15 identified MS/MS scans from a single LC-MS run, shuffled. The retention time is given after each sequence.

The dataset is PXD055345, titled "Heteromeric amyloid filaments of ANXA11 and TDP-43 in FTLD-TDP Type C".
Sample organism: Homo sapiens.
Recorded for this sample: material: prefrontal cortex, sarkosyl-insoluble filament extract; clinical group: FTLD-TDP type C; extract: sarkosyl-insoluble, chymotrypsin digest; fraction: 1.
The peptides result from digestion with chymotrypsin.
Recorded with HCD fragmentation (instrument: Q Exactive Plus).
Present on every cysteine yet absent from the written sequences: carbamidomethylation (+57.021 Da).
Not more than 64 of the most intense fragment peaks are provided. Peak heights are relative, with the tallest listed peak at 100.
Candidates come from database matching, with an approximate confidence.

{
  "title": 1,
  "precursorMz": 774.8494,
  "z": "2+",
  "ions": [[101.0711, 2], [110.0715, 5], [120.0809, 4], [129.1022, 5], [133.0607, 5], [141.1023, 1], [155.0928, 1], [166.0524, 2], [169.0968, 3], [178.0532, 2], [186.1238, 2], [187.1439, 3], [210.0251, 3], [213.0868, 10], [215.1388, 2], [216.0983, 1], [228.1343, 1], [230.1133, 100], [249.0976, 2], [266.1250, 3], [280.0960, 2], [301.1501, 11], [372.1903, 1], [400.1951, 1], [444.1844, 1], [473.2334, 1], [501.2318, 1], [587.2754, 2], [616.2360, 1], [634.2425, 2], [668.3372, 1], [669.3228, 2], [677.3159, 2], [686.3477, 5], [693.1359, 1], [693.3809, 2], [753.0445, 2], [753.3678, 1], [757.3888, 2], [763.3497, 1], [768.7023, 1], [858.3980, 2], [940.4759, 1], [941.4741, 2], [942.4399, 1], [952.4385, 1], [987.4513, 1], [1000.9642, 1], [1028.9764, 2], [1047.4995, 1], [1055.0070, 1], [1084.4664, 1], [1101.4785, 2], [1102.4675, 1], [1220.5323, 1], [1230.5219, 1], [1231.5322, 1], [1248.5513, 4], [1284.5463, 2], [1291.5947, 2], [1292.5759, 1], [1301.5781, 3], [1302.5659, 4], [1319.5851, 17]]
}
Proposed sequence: GKDATNVGDEGGFAPN (confident, 99%)
Peaks accounted for: 120.0809 immonium F | 133.0607 y1 | 169.0968 b2-17 | 186.1238 b2 | 213.0868 y2-17 | 216.0983 int. TN | 230.1133 y2 | 301.1501 b3 | 372.1903 b4 | 473.2334 b5 | 587.2754 b6 | 668.3372 b7-18 | 669.3228 b7-17 | 686.3477 b7 | 858.3980 b9 | 1084.4664 b12-17 | 1101.4785 b12 | 1231.5322 b13-17 | 1248.5513 b13 | 1291.5947 a14 | 1301.5781 b14-18 | 1302.5659 b14-17 | 1319.5851 b14
RT (min): 38.6

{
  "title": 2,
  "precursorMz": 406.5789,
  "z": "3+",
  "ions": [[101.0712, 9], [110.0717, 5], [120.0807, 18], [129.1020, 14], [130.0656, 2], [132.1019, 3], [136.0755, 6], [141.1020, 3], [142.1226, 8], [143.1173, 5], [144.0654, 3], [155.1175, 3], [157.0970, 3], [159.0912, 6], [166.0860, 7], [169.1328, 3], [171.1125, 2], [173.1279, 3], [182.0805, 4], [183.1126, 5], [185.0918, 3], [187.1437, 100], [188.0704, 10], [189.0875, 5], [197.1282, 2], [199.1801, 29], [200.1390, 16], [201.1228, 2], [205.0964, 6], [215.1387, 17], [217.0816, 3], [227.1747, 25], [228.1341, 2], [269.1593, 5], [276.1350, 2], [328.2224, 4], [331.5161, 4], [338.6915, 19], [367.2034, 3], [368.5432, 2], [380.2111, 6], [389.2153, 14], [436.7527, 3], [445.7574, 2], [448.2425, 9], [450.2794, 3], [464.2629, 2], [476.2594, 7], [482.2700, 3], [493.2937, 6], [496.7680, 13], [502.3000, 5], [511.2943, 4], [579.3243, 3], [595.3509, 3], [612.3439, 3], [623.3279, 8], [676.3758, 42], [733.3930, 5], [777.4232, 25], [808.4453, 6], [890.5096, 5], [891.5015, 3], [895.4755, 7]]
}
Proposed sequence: TILLTPERKF (confident, 99%)
Peaks accounted for: 120.0807 immonium F | 166.0860 y1 | 187.1437 a2 | 197.1282 b2-18 | 199.1801 int. IL-28 | 215.1387 b2 | 227.1747 int. IL | 328.2224 b3 | 338.6915 y5(2+) | 380.2111 y6-18(2+) | 389.2153 y6(2+) | 436.7527 y7-18(2+) | 445.7574 y7(2+) | 450.2794 y3 | 493.2937 y8-18(2+) | 502.3000 y8(2+) | 511.2943 int. PERK | 579.3243 y4 | 676.3758 y5 | 777.4232 y6 | 890.5096 y7
RT (min): 64.2

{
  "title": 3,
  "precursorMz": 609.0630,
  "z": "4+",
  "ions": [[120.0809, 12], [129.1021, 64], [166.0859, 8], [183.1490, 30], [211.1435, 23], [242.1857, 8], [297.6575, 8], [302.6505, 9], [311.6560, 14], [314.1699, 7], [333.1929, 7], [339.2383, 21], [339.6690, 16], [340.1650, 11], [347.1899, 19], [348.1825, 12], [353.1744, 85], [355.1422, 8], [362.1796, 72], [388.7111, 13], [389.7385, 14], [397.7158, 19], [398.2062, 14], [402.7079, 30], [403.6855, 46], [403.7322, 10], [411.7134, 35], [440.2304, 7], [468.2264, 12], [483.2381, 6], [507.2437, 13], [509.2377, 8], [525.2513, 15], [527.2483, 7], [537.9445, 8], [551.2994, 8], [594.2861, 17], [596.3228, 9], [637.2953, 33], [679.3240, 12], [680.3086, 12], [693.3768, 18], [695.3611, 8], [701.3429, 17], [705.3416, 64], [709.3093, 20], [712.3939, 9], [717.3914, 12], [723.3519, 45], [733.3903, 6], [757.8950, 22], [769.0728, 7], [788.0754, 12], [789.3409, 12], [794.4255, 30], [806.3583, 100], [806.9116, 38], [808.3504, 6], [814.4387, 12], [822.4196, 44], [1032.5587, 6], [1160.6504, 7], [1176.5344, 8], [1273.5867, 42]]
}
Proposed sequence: HRSGSPTVPIKPPCIPN(deam)GKENF (fairly confident, 95%)
Peaks accounted for: 120.0809 immonium F | 166.0859 y1 | 183.1490 int. PI-28 | 211.1435 int. PI | 242.1857 int. IK | 302.6505 b6-18(2+) | 311.6560 b6(2+) | 339.2383 int. PIK | 353.1744 b7-18(2+) | 355.1422 int. PPC | 362.1796 b7(2+) | 402.7079 b8-18(2+) | 403.6855 y7(2+) | 411.7134 b8(2+) | 468.2264 int. PPCI | 483.2381 int. KPPC | 507.2437 b5-18 | 525.2513 b5 | 527.2483 int. PN(deam)GKE | 537.9445 y14(3+) | 594.2861 y5 | 637.2953 y11(2+) | 680.3086 int. PPCIPN(deam) | 693.3768 int. PIKPPC | 695.3611 a7 | 701.3429 y12(2+) | 705.3416 b7-18 | 709.3093 y6 | 723.3519 b7 | 757.8950 b14(2+) | 789.3409 y7-17 | 794.4255 a8 | 806.3583 y7 | 814.4387 b15(2+) | 822.4196 b8 | 1032.5587 b10 | 1160.6504 b11 | 1176.5344 y10 | 1273.5867 y11
RT (min): 70.0

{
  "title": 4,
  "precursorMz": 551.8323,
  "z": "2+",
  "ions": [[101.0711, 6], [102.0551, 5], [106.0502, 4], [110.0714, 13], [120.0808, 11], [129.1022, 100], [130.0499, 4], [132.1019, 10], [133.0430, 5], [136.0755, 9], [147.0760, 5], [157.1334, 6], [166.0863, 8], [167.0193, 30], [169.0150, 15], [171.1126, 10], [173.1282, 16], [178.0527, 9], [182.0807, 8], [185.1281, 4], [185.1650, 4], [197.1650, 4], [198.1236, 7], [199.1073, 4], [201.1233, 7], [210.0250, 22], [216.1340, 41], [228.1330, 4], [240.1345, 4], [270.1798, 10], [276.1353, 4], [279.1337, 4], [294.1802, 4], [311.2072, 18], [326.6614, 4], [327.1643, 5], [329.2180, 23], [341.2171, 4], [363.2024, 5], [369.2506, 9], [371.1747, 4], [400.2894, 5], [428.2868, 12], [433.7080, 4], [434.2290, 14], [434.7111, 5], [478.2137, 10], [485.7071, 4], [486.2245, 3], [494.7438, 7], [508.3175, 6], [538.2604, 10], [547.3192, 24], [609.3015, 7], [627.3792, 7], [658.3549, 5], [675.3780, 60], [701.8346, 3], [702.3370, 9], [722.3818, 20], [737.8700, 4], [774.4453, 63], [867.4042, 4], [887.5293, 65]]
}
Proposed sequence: SKLVQIASRT (confident, 99%)
Peaks accounted for: 101.0711 immonium Q | 102.0551 y1-18 | 157.1334 int. IA-28 | 185.1281 int. IA | 198.1236 b2-18 | 199.1073 b2-17 | 216.1340 b2 | 228.1330 int. VQ | 311.2072 b3-18 | 329.2180 b3 | 341.2171 int. LVQ | 363.2024 y3 | 400.2894 a4 | 428.2868 b4 | 508.3175 y9(2+) | 547.3192 y5 | 658.3549 y6-17 | 675.3780 y6 | 774.4453 y7 | 887.5293 y8
RT (min): 30.0

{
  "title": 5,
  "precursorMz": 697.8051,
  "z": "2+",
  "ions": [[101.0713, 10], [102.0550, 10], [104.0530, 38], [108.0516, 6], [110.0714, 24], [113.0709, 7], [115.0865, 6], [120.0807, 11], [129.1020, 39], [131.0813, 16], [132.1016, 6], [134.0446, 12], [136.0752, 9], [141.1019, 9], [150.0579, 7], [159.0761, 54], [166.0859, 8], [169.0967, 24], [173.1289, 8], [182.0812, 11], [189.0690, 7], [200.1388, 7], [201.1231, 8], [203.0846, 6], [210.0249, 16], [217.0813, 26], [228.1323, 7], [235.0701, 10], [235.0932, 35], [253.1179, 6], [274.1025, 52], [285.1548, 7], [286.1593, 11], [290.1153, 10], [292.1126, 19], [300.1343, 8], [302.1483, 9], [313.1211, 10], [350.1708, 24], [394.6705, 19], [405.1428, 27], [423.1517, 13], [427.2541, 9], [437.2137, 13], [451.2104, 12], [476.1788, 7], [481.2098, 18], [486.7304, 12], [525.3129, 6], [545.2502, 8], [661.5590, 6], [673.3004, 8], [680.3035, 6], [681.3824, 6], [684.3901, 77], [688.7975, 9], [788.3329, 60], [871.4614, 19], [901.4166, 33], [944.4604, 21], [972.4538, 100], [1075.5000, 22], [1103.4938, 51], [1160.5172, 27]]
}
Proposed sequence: CRVEQDLAMGTD (confident, 99%)
Peaks accounted for: 101.0713 immonium Q | 102.0550 immonium E | 104.0530 immonium M | 131.0813 int. GT-28 | 134.0446 y1 | 159.0761 int. GT | 189.0690 int. MG | 203.0846 int. AM | 217.0813 y2-18 | 235.0932 y2 | 274.1025 y3-18 | 290.1153 int. MGT | 292.1126 y3 | 394.6705 b6(2+) | 405.1428 y4-18 | 423.1517 y4 | 451.2104 b7(2+) | 476.1788 y5-18 | 486.7304 b8(2+) | 545.2502 b4 | 673.3004 b5 | 688.7975 prec-18(2+) | 788.3329 b6 | 901.4166 b7 | 944.4604 a8 | 972.4538 b8 | 1075.5000 a9 | 1103.4938 b9 | 1160.5172 b10
RT (min): 45.3

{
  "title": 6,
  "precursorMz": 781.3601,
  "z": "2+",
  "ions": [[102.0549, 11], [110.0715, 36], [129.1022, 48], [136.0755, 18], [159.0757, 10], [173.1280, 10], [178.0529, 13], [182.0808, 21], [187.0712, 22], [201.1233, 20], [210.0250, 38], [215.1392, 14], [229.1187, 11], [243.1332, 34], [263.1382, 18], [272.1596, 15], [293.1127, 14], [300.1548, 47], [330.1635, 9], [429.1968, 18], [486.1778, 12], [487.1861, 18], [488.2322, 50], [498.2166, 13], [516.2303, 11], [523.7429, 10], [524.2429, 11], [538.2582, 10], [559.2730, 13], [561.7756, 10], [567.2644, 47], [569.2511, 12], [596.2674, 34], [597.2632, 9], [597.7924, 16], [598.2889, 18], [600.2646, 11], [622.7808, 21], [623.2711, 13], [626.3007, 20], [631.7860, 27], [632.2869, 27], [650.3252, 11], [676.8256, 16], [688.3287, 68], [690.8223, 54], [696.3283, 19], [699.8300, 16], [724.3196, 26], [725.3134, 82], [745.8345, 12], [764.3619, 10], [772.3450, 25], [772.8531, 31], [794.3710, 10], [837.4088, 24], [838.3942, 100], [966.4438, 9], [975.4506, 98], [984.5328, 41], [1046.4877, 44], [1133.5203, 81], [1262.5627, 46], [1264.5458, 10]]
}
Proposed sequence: ADIESAHIEREEY (confident, 99%)
Peaks accounted for: 102.0549 immonium E | 110.0715 immonium H | 136.0755 immonium Y | 159.0757 a2 | 182.0808 y1 | 187.0712 b2 | 201.1233 int. DI-28 | 215.1392 int. IE-28 | 229.1187 int. DI | 243.1332 int. IE | 272.1596 a3 | 293.1127 y2-18 | 300.1548 b3 | 330.1635 int. IES | 429.1968 b4 | 488.2322 y7(2+) | 498.2166 b5-18 | 516.2303 b5 | 523.7429 y8(2+) | 524.2429 y8(2+)+i | 561.7756 b10(2+) | 567.2644 y9(2+) | 569.2511 b6-18 | 596.2674 y4 | 622.7808 y10-18(2+) | 623.2711 y10-17(2+) | 626.3007 b11(2+) | 631.7860 y10(2+) | 632.2869 y10(2+)+i | 688.3287 y11(2+) | 690.8223 b12(2+) | 696.3283 a7 | 724.3196 b7 | 725.3134 y5 | 745.8345 y12(2+) | 772.8531 prec-17(2+) | 837.4088 b8 | 838.3942 y6 | 966.4438 b9 | 975.4506 y7 | 1046.4877 y8 | 1133.5203 y9 | 1262.5627 y10
RT (min): 41.6

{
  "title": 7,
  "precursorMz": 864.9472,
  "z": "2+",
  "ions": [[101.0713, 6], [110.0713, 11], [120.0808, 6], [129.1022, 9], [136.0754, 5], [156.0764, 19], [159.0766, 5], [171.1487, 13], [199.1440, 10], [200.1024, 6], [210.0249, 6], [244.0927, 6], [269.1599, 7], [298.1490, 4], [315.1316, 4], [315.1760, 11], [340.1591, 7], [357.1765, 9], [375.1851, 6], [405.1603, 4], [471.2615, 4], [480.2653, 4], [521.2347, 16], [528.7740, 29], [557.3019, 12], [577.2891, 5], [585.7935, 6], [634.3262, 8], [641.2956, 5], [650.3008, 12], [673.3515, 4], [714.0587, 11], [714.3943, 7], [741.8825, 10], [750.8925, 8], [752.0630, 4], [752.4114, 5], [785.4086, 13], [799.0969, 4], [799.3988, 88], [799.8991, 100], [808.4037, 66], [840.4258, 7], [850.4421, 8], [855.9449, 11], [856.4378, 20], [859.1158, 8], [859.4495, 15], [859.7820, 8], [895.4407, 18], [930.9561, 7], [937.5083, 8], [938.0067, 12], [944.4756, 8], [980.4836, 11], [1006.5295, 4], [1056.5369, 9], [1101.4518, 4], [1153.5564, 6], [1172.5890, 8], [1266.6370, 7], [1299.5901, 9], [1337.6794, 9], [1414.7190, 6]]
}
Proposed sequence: SARLEVERDNLAQDL (confident, 99%)
Peaks accounted for: 101.0713 immonium Q | 159.0766 b2 | 298.1490 b3-17 | 315.1760 b3 | 357.1765 y3-18 | 375.1851 y3 | 471.2615 b8(2+) | 528.7740 b9(2+) | 557.3019 b5 | 577.2891 b10-17(2+) | 585.7935 b10(2+) | 673.3515 y6 | 741.8825 b13(2+) | 785.4086 b7 | 799.3988 b14(2+) | 799.8991 b14(2+)+i | 855.9449 prec-18(2+) | 856.4378 prec-17(2+) | 944.4756 y8 | 1056.5369 b9 | 1153.5564 b10-17 | 1172.5890 y10 | 1266.6370 b11-17 | 1337.6794 b12-17 | 1414.7190 y12
RT (min): 68.8

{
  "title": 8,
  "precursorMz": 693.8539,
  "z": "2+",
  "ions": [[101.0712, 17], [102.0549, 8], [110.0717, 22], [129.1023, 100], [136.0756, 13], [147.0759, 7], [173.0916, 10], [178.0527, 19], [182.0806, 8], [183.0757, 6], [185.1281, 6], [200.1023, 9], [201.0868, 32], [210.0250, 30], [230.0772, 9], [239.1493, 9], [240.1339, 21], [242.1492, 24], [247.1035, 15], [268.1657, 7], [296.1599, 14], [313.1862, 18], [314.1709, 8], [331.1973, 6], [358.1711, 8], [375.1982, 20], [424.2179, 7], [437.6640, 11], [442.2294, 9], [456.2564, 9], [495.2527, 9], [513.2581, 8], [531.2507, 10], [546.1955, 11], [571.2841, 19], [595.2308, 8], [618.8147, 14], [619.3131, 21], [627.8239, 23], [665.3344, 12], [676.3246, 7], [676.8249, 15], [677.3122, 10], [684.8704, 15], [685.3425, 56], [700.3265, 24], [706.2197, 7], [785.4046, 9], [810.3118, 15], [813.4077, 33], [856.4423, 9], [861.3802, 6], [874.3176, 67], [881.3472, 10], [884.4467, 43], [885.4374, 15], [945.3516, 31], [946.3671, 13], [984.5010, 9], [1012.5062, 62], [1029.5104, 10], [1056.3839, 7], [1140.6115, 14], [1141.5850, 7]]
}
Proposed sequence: ARLDDEIAQKNN (confident, 99%)
Peaks accounted for: 101.0712 immonium Q | 102.0549 immonium E | 230.0772 y2-17 | 247.1035 y2 | 296.1599 int. EIA-18 | 313.1862 int. IAQ | 314.1709 int. EIA | 358.1711 y3-17 | 375.1982 y3 | 442.2294 int. EIAQ | 456.2564 b4 | 571.2841 b5 | 618.8147 b11-18(2+) | 619.3131 b11-17(2+) | 627.8239 b11(2+) | 685.3425 prec-17(2+) | 700.3265 b6 | 813.4077 b7 | 884.4467 b8 | 1012.5062 b9
RT (min): 24.2

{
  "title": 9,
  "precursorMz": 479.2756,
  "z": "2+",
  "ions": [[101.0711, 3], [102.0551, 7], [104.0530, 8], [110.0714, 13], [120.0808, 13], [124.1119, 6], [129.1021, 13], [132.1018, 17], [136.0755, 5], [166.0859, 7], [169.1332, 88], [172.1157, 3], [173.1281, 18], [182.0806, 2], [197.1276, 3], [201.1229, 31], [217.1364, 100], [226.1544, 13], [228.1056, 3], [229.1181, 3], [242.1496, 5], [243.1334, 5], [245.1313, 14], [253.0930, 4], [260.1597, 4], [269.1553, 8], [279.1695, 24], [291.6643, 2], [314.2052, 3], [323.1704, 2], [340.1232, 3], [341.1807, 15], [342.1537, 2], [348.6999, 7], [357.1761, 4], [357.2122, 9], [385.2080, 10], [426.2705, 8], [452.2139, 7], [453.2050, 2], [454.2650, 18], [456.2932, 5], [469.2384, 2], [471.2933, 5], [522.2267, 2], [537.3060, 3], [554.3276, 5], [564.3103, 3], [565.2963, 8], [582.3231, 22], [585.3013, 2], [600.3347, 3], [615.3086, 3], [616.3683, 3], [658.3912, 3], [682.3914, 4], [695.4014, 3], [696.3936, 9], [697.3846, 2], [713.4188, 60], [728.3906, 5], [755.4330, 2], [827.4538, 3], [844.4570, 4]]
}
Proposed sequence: IMPKDIQL (confident, 99%)
Peaks accounted for: 101.0711 immonium Q | 104.0530 immonium M | 132.1018 y1 | 217.1364 a2 | 242.1496 y2-18 | 243.1334 y2-17 | 245.1313 b2 | 260.1597 y2 | 341.1807 b6-17(2+) | 348.6999 y6-17(2+) | 357.1761 int. DIQ | 357.2122 y6(2+) | 454.2650 int. PKDI | 582.3231 int. PKDIQ | 585.3013 b5 | 616.3683 y5 | 695.4014 y6-18 | 696.3936 y6-17 | 713.4188 y6 | 844.4570 y7
RT (min): 72.8

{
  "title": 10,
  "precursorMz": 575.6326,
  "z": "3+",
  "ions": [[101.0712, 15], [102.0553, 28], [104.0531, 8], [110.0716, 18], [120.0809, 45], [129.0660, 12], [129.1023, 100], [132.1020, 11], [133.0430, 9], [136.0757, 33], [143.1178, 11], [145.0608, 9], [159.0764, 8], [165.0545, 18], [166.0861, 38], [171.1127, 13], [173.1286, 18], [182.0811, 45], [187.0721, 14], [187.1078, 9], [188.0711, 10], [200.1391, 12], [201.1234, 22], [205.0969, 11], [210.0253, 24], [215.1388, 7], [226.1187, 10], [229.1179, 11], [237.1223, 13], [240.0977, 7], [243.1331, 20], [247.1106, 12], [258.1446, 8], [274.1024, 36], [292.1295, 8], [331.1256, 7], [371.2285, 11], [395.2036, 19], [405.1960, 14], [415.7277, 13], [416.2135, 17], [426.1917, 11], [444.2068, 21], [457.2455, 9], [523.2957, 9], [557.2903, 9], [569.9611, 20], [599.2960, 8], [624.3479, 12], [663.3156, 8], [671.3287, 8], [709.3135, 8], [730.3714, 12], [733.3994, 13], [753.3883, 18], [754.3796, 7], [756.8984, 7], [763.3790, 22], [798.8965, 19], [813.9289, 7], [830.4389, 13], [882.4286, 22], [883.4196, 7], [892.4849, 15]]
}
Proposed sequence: KASLENSLEETKGRY (confident, 99%)
Peaks accounted for: 102.0553 immonium E | 136.0757 immonium Y | 182.0811 y1 | 200.1391 b2 | 331.1256 int. ENS | 395.2036 y3 | 416.2135 int. ETKG | 444.2068 int. SLEN | 523.2957 y4 | 569.9611 prec-17(3+) | 624.3479 y5 | 663.3156 y11(2+) | 730.3714 b7 | 753.3883 y6 | 754.3796 y13-18(2+) | 763.3790 y13(2+) | 798.8965 y14(2+) | 882.4286 y7
RT (min): 42.9

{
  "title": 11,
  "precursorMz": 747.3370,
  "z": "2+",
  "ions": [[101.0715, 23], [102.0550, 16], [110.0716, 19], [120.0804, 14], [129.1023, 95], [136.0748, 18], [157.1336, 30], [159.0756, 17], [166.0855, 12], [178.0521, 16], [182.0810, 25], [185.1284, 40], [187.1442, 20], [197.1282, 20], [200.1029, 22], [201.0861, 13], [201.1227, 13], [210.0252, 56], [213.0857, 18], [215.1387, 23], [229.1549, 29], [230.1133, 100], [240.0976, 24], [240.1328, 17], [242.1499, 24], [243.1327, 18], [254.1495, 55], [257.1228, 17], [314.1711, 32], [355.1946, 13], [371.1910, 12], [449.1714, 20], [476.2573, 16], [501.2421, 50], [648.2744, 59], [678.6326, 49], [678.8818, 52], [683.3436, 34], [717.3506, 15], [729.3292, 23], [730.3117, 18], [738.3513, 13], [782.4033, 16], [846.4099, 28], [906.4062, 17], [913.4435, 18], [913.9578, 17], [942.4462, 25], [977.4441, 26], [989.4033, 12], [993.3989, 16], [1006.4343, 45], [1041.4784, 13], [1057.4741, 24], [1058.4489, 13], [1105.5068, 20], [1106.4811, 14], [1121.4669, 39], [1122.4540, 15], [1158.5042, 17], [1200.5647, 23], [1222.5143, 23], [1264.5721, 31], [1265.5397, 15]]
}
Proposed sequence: GTLTDCVVM(ox)RDPN (confident, 99%)
Peaks accounted for: 159.0756 b2 | 213.0857 y2-17 | 230.1133 y2 | 254.1495 b3-18 | 355.1946 b4-18 | 501.2421 y4 | 648.2744 b6 | 683.3436 y6-64 | 729.3292 b7-18 | 730.3117 y6-17 | 846.4099 b8 | 942.4462 y8-64 | 989.4033 y8-17 | 1006.4343 y8 | 1057.4741 y9-64 | 1121.4669 y9 | 1200.5647 b11-64 | 1222.5143 y10 | 1264.5721 b11
RT (min): 43.8

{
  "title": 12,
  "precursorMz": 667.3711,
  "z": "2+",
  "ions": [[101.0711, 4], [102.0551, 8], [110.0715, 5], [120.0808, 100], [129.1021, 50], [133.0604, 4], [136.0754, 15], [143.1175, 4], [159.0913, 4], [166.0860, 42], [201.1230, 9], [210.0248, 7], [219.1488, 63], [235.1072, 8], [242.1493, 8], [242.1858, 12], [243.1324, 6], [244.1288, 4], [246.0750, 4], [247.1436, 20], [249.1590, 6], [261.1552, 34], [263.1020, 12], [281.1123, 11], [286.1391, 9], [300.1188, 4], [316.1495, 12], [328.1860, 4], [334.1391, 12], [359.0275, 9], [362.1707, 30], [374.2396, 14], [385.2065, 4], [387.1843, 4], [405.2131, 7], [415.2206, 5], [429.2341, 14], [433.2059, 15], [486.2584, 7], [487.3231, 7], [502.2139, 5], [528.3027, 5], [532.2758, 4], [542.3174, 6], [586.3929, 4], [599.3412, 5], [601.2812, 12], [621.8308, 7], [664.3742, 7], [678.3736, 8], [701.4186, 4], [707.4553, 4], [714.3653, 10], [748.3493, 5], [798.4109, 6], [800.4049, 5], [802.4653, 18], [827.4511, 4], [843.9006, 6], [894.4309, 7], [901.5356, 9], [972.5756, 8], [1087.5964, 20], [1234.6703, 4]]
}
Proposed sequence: VFDAVTDVIIKN (confident, 99%)
Peaks accounted for: 120.0808 immonium F | 133.0604 y1 | 201.1230 int. VT | 219.1488 a2 | 235.1072 int. FD-28 | 242.1858 int. IK | 244.1288 y2-17 | 247.1436 b2 | 261.1552 y2 | 263.1020 int. FD | 286.1391 int. DAV | 316.1495 int. VTD | 328.1860 int. DVI | 334.1391 int. FDA | 362.1707 b3 | 374.2396 y3 | 387.1843 int. DAVT | 405.2131 a4 | 415.2206 int. VTDV | 429.2341 int. TDVI | 433.2059 b4 | 487.3231 y4 | 532.2758 b5 | 586.3929 y5 | 701.4186 y6 | 748.3493 b7 | 802.4653 y7 | 901.5356 y8 | 972.5756 y9 | 1087.5964 y10 | 1234.6703 y11
RT (min): 90.2

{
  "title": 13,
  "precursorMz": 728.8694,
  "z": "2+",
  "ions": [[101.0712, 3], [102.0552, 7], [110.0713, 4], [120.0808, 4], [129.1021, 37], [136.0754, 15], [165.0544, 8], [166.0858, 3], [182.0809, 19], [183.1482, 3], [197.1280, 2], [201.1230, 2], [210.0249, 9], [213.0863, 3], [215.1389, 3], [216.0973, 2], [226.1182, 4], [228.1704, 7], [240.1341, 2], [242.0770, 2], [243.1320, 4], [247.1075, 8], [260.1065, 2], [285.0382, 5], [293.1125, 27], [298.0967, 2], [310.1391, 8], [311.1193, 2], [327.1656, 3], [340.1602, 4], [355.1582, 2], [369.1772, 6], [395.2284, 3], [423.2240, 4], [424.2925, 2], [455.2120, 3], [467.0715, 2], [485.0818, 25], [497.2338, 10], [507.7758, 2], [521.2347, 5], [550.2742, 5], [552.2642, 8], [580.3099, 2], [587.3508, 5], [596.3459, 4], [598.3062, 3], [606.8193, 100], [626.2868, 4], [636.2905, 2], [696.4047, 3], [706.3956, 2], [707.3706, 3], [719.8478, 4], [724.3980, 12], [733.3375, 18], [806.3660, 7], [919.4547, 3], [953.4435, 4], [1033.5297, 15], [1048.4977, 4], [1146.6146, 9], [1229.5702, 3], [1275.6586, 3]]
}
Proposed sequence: KVPVGDQPPDIEY (confident, 99%)
Peaks accounted for: 101.0712 immonium Q | 102.0552 immonium E | 136.0754 immonium Y | 182.0809 y1 | 228.1704 b2 | 293.1125 y2-18 | 310.1391 int. PPD | 311.1193 y2 | 369.1772 int. PVGD | 423.2240 int. PPDI | 424.2925 b4 | 455.2120 int. PDIE | 497.2338 int. PVGDQ | 552.2642 int. PPDIE | 596.3459 b6 | 636.2905 y5 | 696.4047 a7 | 706.3956 b7-18 | 707.3706 b7-17 | 724.3980 b7 | 733.3375 y6 | 1033.5297 b10 | 1146.6146 b11 | 1229.5702 y11 | 1275.6586 b12
RT (min): 64.2

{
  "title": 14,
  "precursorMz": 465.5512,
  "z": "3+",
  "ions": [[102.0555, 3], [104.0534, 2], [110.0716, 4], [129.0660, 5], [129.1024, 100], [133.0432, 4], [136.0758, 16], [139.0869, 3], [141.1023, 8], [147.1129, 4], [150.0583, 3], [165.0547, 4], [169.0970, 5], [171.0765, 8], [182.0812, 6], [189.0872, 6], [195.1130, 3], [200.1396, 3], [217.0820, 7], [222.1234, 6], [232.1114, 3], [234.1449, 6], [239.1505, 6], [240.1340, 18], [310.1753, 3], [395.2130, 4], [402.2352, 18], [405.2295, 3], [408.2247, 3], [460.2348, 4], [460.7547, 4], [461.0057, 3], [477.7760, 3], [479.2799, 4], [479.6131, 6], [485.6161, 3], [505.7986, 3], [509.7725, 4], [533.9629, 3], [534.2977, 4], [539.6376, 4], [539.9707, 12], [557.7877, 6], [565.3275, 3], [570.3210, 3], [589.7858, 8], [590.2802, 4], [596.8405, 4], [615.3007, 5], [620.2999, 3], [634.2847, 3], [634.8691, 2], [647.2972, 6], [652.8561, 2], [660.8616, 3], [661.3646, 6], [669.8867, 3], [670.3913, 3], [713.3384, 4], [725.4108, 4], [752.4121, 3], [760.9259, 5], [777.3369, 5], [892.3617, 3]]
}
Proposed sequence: TDCVVM(ox)RDPASK (confident, 99%)
Peaks accounted for: 104.0534 immonium M | 129.1024 y1-18 | 133.0432 immonium C(cam) | 147.1129 y1 | 189.0872 a2 | 217.0820 b2 | 234.1449 y2 | 402.2352 y4 | 460.2348 y8(2+) | 477.7760 y9-64(2+) | 509.7725 y9(2+) | 557.7877 y10-64(2+) | 589.7858 y10(2+) | 615.3007 y11-64(2+) | 647.2972 y11(2+)
RT (min): 16.5

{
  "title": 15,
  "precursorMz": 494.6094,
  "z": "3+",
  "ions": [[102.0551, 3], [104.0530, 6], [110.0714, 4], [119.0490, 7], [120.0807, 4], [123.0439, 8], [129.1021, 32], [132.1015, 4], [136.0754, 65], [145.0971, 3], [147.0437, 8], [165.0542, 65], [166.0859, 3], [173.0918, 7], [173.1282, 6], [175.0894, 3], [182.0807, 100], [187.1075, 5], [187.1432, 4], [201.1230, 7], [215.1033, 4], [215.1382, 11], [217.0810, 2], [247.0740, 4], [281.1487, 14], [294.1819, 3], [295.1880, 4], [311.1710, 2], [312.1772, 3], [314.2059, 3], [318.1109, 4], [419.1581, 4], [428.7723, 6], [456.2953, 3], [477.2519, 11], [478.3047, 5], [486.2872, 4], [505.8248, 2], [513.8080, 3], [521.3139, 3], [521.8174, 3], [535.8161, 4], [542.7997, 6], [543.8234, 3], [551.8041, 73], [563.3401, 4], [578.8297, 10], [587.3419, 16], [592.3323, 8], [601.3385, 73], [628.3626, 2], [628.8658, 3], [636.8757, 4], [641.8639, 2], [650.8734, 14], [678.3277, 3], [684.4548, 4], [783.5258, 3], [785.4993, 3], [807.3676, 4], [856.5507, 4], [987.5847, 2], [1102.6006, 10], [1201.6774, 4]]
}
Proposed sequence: AKRKTVTAMDVVY (confident, 99%)
Peaks accounted for: 104.0530 immonium M | 136.0754 immonium Y | 145.0971 int. TA-28 | 173.0918 int. TA | 173.1282 int. TV-28 | 182.0807 y1 | 187.1075 int. DV-28 | 201.1230 int. TV | 215.1033 int. DV | 247.0740 int. MD | 281.1487 y2 | 318.1109 int. AMD | 419.1581 int. TAMD | 428.7723 b8(2+) | 542.7997 b10-18(2+) | 551.8041 b10(2+) | 592.3323 b11-18(2+) | 601.3385 b11(2+) | 641.8639 b12-18(2+) | 650.8734 b12(2+) | 684.4548 b6 | 785.4993 b7 | 987.5847 b9 | 1102.6006 b10 | 1201.6774 b11
RT (min): 42.3